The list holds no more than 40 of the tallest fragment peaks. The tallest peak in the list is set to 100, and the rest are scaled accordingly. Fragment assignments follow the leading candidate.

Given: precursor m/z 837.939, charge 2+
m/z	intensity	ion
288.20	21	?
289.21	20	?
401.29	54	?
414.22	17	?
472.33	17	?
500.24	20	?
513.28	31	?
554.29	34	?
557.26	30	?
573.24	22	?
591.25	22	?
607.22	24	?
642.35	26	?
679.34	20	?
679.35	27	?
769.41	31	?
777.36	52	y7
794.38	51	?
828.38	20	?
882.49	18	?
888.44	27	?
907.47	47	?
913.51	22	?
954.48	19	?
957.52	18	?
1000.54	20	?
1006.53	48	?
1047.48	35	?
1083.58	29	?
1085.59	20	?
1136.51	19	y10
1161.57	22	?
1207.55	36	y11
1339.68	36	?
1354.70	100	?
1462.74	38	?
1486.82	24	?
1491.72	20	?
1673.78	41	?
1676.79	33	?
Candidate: LQLIAMDLPM[Oxidation]VSGDR 60%
Measured neutral mass: 1673.863 Da

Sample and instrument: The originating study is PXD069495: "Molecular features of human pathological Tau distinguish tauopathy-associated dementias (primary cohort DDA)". The biological source of the sample is Homo sapiens. Sample details: material: cerebral cortex; clinical group: Alzheimer disease; extract: sarkosyl-insoluble fraction. Enzymatic digestion was performed using trypsin. Recorded on timsTOF Pro.